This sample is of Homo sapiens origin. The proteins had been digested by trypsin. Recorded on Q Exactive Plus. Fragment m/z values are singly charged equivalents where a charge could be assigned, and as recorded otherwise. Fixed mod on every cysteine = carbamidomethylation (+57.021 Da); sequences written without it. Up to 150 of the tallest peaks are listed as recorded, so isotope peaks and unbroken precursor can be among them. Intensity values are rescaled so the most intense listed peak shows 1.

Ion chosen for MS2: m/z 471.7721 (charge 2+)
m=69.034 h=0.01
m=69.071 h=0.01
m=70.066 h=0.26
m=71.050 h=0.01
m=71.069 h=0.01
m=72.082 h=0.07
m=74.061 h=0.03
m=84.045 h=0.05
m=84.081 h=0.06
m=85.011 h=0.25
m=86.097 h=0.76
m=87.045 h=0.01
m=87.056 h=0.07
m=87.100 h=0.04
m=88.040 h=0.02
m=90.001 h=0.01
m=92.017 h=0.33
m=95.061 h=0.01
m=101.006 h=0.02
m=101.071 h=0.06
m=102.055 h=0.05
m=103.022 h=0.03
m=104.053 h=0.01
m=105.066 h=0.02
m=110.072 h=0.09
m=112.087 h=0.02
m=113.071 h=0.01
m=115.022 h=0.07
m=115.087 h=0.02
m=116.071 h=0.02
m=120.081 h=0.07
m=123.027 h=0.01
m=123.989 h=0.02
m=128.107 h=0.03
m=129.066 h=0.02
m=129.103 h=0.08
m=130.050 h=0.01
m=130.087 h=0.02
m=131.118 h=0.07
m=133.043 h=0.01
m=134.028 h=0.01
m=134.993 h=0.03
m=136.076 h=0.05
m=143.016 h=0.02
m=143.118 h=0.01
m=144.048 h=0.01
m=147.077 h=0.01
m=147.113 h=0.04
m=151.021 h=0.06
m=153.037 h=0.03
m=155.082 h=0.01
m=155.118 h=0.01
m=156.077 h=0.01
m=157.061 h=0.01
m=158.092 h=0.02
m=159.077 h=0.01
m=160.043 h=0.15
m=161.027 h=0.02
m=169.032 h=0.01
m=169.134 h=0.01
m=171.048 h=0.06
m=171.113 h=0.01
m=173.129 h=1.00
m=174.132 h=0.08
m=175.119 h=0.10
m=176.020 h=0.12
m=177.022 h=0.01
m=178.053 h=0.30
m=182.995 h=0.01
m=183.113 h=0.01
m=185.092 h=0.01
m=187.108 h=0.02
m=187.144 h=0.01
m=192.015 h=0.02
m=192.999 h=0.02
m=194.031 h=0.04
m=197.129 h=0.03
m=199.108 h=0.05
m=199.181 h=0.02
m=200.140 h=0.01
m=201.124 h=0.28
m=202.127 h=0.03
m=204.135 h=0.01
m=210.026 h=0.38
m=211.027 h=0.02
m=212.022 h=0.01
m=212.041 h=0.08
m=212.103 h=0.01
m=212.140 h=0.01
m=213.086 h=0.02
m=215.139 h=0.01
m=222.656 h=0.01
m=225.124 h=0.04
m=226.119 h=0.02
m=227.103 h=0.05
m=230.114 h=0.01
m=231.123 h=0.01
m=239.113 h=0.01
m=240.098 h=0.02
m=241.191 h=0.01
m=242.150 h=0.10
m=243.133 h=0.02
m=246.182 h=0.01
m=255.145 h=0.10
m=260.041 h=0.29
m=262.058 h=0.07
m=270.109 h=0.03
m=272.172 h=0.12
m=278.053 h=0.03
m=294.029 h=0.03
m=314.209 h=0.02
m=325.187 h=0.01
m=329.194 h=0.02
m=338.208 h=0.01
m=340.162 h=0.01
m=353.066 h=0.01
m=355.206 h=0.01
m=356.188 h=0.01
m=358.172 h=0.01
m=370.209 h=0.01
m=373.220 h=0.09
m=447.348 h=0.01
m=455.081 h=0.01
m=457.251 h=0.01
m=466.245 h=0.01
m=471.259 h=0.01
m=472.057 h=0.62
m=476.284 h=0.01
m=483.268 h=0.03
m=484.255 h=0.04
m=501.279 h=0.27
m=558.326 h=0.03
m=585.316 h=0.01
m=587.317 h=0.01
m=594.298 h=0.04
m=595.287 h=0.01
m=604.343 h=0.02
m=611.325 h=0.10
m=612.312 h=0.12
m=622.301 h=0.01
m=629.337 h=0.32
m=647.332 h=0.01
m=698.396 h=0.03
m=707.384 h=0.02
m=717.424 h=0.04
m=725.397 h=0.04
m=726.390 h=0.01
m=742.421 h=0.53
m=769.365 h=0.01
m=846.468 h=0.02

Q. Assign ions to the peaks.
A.
- 70.07: P immonium
- 71.07: P immonium 13C
- 74.06: T immonium
- 84.05: Q-NH3 immonium
- 86.10: L/I immonium
- 87.10: L/I immonium 13C
- 101.07: Q immonium
- 112.09: R-NH3 immonium
- 158.09: y1-NH3
- 171.11: int TP-CO
- 173.13: a2
- 174.13: a2 13C
- 175.12: y1
- 183.11: b2-H2O
- 199.11: int TP
- 201.12: b2
- 202.13: b2 13C
- 212.10: int QT-H2O
- 230.11: int QT
- 242.15: int LQ
- 255.15: y2-NH3
- 272.17: y2
- 314.21: b3
- 340.16: int QQT-H2O
- 355.21: y3-H2O
- 358.17: int QQT
- 370.21: int LQQ
- 373.22: y3
- 471.26: int LQQT
- 483.27: y4-H2O
- 484.26: y4-NH3
- 501.28: y4
- 611.33: y5-H2O
- 612.31: y5-NH3
- 629.34: y5
- 725.40: y6-NH3
- 742.42: y6

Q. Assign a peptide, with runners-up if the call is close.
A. SILQQTPR
Conf.: 99%

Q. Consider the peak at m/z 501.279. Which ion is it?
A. Identity of m/z 501.279: y4 - the last 4 residues (QTPR), charge 1+.

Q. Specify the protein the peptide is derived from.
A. Desmocollin-3 (DSC3, Q14574), residues 283 to 290.

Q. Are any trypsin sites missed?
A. Zero missed sites.